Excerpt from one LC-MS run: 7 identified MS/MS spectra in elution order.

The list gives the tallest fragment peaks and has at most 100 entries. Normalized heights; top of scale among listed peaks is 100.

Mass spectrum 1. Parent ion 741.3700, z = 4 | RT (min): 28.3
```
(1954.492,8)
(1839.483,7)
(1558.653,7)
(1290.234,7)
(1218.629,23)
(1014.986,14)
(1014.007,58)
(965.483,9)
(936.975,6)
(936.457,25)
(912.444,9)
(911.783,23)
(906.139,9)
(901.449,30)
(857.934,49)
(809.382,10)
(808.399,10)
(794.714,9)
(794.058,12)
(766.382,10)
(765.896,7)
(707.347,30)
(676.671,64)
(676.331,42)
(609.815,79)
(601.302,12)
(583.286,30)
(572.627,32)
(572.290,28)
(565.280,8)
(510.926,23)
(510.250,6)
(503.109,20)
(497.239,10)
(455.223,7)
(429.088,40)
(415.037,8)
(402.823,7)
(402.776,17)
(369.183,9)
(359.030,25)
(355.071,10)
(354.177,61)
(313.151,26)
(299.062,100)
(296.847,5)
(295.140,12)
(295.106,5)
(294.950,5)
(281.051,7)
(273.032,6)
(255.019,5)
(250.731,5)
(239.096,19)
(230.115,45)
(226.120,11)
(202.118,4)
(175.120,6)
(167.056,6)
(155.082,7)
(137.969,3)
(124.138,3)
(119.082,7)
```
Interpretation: TQPGAQPGAQPGASPSPSQPPADQSPHTLR
Chance of being right: 0.90
Runners-up: none close
Error: +6.1 ppm; Intensity explained: 64%
Peak labels:
mz,ion
155.082,int. PG
175.120,y1
202.118,a2
226.120,int. QP
230.115,b2
295.140,int. PSQ-H2O
313.151,int. PSQ
354.177,int. QPGA
455.223,b5
497.239,int. PSPSQ
510.926,y14+++
565.280,b6-H2O
572.290,y16+++
572.627,y16+++ isotope
583.286,b6
601.302,y17+++
609.815,y11++
676.331,y20+++
676.671,y20+++ isotope
765.896,y14++
794.058,y24+++
808.399,b9
857.934,y16++
901.449,y17++
911.783,y28+++
936.457,b10
936.975,y18++
965.483,y19++
1014.007,y20++
1218.629,y11

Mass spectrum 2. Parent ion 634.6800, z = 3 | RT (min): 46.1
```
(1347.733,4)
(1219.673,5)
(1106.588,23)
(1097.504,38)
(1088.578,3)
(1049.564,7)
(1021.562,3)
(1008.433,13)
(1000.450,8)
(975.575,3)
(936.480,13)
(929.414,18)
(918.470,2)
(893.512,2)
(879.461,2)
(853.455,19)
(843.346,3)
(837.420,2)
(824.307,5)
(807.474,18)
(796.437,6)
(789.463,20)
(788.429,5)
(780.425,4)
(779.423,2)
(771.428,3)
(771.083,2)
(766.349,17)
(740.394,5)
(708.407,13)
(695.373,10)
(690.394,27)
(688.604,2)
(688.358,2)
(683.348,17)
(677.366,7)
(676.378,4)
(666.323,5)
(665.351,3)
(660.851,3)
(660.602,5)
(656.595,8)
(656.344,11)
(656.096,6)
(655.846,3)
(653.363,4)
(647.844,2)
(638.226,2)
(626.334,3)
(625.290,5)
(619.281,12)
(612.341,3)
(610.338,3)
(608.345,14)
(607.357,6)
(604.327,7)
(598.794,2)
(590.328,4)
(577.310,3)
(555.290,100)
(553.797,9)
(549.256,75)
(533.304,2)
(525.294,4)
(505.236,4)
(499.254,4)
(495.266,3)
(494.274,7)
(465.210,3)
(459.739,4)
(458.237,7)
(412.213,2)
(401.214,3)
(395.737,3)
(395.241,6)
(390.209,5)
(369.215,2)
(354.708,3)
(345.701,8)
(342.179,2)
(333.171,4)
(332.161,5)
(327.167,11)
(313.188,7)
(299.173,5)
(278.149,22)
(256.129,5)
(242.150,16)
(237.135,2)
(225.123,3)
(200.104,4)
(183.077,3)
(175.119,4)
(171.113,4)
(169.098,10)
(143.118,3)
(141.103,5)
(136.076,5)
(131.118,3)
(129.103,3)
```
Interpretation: SPAAPALSPSGLGLQPGPER
Chance of being right: 0.90
Runners-up: none close
Error: +9.2 ppm; Intensity explained: 39%
Peak labels:
mz,ion
175.119,y1
256.129,b3
278.149,y5++
299.173,a4
327.167,b4
333.171,y6-H2O++
342.179,y6++
369.215,int. PALS
390.209,y7-NH3++
401.214,y3
458.237,y4
555.290,y5
590.328,b7-H2O
604.327,y12++
608.345,b7
647.844,y13++
666.323,y6-NH3
677.366,b8-H2O
683.348,y6
695.373,b8
779.423,y16-H2O++
788.429,y16++
796.437,y7
853.455,y8
879.461,b10
918.470,b11-H2O
936.480,b11
1049.564,b12
1088.578,b13-H2O
1106.588,b13
1219.673,b14
1347.733,b15

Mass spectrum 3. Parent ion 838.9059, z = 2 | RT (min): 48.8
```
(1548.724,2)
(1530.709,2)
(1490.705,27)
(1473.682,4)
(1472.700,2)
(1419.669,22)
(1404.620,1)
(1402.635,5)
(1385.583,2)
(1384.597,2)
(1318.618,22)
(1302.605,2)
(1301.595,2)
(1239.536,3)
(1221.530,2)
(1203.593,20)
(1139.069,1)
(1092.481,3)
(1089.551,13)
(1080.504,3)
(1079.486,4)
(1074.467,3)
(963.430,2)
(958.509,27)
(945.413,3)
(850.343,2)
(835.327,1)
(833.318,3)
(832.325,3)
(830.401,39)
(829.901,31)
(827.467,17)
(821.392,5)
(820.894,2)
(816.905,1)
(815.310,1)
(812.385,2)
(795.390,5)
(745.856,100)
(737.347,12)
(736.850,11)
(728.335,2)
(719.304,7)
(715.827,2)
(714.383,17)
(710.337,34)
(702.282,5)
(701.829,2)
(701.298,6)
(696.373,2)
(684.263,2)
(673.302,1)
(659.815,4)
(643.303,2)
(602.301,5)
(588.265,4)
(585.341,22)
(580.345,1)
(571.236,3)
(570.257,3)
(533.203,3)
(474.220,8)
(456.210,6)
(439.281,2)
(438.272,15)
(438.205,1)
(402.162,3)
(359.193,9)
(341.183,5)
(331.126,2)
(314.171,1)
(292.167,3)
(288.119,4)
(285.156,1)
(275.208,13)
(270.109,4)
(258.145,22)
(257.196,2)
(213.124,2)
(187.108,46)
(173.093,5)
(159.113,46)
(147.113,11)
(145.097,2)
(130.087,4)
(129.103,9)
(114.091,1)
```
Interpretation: SVATDNMMLEFYKK
Chance of being right: 0.99
Runners-up: none close
Error: +1.4 ppm; Intensity explained: 93%
Peak labels:
mz,ion
129.103,y1-H2O
130.087,y1-NH3
145.097,int. AT-CO
147.113,y1
159.113,a2
173.093,int. AT
187.108,b2
257.196,y2-H2O
258.145,b3
270.109,int. ATD-H2O
275.208,y2
288.119,int. ATD
292.167,int. YK
331.126,int. TDN
341.183,b4-H2O
359.193,b4
402.162,int. ATDN
438.272,y3
456.210,b5-H2O
474.220,b5
570.257,b6-H2O
571.236,b6-NH3
585.341,y4
588.265,b6
602.301,y9++
659.815,y10++
696.373,y5-H2O
701.298,b7-H2O
701.829,y11-NH3++
702.282,b7-NH3
710.337,y11++
714.383,y5
719.304,b7
736.850,y12-H2O++
737.347,y12-NH3++
745.856,y12++
795.390,y13++
827.467,y6
829.901,precursor-H2O++
830.401,precursor-NH3++
833.318,b8-NH3
850.343,b8
945.413,b9-H2O
958.509,y7
963.430,b9
1074.467,b10-H2O
1089.551,y8
1092.481,b10
1203.593,y9
1221.530,b11-H2O
1239.536,b11
1301.595,y10-NH3
1302.605,y10-NH3 isotope
1318.618,y10
1384.597,b12-H2O
1385.583,b12-NH3
1402.635,y11-NH3
1419.669,y11
1472.700,y12-H2O
1473.682,y12-NH3
1490.705,y12
1530.709,b13

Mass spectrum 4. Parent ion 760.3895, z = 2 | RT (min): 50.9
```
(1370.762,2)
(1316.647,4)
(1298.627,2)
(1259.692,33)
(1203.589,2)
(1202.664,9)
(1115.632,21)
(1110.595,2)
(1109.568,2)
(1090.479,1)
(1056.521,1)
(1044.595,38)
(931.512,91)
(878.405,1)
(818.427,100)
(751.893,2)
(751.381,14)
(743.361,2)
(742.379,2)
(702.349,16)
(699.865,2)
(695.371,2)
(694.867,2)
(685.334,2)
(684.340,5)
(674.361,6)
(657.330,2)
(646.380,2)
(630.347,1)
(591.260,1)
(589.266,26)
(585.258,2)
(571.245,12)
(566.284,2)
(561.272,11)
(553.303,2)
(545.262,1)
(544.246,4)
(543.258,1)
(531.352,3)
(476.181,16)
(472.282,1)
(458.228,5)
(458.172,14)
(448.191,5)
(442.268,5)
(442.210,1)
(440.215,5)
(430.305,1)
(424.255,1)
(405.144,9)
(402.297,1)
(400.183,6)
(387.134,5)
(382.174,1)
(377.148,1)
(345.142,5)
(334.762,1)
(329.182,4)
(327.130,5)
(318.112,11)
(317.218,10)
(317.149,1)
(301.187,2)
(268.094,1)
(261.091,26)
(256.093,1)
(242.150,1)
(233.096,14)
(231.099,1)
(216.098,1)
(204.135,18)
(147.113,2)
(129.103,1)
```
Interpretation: MEGSAILGDDTLLGK
Chance of being right: 0.99
Runners-up: none close
Error: +3.0 ppm; Intensity explained: 84%
Peak labels:
mz,ion
129.103,y1-H2O
147.113,y1
204.135,y2
216.098,int. GSA
233.096,a2
261.091,b2
317.218,y3
318.112,b3
329.182,int. GSAI
345.142,int. EGSA
377.148,a4
387.134,b4-H2O
405.144,b4
430.305,y4
458.172,b5-H2O
476.181,b5
531.352,y5
561.272,a6
589.266,b6
630.347,y13++
646.380,y6
684.340,b7-H2O
694.867,y14++
695.371,y14++ isotope
702.349,b7
751.381,precursor-H2O++
818.427,y8
931.512,y9
1044.595,y10
1090.479,b11
1115.632,y11
1202.664,y12
1259.692,y13
1298.627,b13-H2O
1316.647,b13

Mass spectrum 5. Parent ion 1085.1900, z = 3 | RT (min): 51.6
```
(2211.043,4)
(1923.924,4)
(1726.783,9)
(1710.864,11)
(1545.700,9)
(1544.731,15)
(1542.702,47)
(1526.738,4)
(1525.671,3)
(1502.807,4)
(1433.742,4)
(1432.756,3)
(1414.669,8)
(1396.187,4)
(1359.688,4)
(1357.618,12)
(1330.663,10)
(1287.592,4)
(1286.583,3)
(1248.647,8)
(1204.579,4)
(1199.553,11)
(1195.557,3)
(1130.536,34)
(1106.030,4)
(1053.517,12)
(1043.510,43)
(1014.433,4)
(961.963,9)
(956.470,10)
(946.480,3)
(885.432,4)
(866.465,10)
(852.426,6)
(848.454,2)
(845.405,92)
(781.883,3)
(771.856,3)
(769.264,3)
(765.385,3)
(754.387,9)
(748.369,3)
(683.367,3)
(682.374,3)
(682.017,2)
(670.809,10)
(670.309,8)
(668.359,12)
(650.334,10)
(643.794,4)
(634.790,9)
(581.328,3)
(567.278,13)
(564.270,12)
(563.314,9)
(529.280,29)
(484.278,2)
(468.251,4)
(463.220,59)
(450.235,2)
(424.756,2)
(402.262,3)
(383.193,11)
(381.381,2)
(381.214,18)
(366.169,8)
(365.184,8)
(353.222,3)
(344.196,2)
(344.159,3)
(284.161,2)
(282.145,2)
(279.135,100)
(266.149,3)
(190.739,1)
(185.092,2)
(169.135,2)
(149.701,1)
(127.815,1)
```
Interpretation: VPFGQPGAMADQSAGQPSPVSLSPTPPSTPSPY as its M+1 isotope
Chance of being right: 0.90
Runners-up: none close
Intensity explained: 71%
Peak labels:
mz,ion
169.135,a2
185.092,int. PS
266.149,int. SPV-H2O
279.135,y2
282.145,int. PSP
284.161,int. SPV
344.159,int. QSAG
344.196,b3
366.169,y3
381.214,int. PSPV
383.193,int. SPTP
463.220,y4
484.278,int. PVSLS
529.280,b5
564.270,y5
567.278,int. PPSTPS
581.328,int. PSPVSL
754.387,b8
845.405,y8
885.432,b9
956.470,b10
1043.510,y10
1130.536,y11
1199.553,b12
1286.583,b13
1287.592,b13 isotope
1330.663,y13
1357.618,b14
1414.669,b15
1525.671,b16-NH3
1542.702,b16
1710.864,y17
1726.783,b18

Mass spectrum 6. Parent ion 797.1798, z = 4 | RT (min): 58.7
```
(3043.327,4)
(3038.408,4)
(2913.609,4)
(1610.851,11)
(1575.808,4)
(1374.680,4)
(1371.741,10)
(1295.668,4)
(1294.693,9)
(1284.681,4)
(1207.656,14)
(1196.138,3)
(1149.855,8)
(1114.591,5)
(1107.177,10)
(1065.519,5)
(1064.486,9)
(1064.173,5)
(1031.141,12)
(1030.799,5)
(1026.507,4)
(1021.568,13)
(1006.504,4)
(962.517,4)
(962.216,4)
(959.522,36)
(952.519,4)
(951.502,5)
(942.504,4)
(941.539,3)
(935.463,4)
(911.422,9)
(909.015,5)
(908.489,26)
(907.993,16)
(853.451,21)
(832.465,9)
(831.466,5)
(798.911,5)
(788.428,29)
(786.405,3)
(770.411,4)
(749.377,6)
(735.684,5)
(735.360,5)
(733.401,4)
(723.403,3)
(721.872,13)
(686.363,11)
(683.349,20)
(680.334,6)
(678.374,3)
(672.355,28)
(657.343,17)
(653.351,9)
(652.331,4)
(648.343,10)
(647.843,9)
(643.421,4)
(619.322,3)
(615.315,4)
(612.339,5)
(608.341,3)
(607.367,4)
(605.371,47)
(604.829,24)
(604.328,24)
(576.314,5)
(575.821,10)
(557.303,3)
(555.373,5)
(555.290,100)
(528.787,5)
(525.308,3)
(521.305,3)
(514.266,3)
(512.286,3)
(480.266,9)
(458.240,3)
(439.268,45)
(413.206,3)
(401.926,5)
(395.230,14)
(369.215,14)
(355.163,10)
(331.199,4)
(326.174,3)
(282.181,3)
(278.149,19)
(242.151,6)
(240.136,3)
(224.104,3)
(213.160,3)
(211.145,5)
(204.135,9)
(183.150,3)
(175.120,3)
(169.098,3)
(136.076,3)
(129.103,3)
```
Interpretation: PLPSPLPEQPLDSPAAPALSPSGLGLQPGPER
Chance of being right: 0.99
Runners-up: none close
Error: +4.2 ppm; Intensity explained: 55%
Peak labels:
mz,ion
169.098,int. PA
175.120,y1
183.150,a2
211.145,b2
240.136,int. PAA
242.151,int. LQ
278.149,y5++
282.181,int. PAL
326.174,int. PLD
355.163,int. PEQ
369.215,int. PALS
395.230,b4
413.206,int. PLDS
458.240,y4
512.286,y10++
525.308,int. PSGLGL
555.290,y5
604.328,y12++
604.829,y12++ isotope
605.371,b6
647.843,y13++
648.343,y13++ isotope
683.349,y6
788.428,y16++
831.466,b8
853.451,y8
907.993,y19++
908.489,y19++ isotope
942.504,b9-NH3
951.502,y20++
959.522,b9
1207.656,y12
1284.681,b12
1294.693,y13
1610.851,b16

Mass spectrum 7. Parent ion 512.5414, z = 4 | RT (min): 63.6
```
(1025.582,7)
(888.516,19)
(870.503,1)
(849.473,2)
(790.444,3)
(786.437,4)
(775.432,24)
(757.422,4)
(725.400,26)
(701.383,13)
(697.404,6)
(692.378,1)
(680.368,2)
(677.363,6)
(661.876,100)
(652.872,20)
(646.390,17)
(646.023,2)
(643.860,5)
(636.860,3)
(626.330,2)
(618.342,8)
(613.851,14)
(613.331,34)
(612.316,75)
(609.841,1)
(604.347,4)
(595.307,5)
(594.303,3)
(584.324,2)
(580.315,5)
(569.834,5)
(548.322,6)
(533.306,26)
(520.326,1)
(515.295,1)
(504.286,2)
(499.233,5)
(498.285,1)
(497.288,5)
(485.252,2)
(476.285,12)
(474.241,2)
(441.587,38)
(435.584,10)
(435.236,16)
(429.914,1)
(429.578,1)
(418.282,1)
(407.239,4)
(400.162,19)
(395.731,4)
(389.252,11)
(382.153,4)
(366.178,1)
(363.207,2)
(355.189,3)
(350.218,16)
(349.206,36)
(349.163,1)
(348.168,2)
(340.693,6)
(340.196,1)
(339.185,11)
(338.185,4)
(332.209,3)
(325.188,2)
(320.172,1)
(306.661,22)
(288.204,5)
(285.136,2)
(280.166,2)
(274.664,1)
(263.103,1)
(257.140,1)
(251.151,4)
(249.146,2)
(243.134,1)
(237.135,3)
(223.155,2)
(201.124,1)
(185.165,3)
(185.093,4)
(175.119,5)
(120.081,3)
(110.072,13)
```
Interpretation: LVHFDIPSIHIELGSTLR
Chance of being right: 0.99
Runners-up: none close
Error: +5.0 ppm; Intensity explained: 77%
Peak labels:
mz,ion
110.072,immonium H
120.081,immonium F
175.119,y1
185.093,int. PS
185.165,a2
201.124,int. SI
223.155,int. IH-CO
237.135,int. VH
243.134,int. IE
249.146,b4++
251.151,int. IH
257.140,int. HF-CO
263.103,int. FD
285.136,int. HF
288.204,y2
306.661,b5++
320.172,int. SIH-H2O
332.209,b3-H2O
338.185,int. SIH
350.218,b3
363.207,b6++
389.252,y3
400.162,int. HFD
435.236,int. PSIH
441.587,y12+++
476.285,y4
497.288,b4
499.233,int. VHFD
504.286,y9-H2O++
515.295,y5-H2O
533.306,y5
548.322,int. PSIHI
569.834,y10++
580.315,b10++
584.324,a5
594.303,b5-H2O
604.347,y11-H2O++
612.316,b5
636.860,b11++
646.390,y6
652.872,y12-H2O++
661.876,y12++
677.363,int. PSIHIE
692.378,b12-H2O++
697.404,a6
701.383,b12++
725.400,b6
757.422,y7-H2O
775.432,y7
786.437,b14++
849.473,y15++
870.503,y8-H2O
888.516,y8
1025.582,y9

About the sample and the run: This one is from Homo sapiens. Acquired with HCD fragmentation.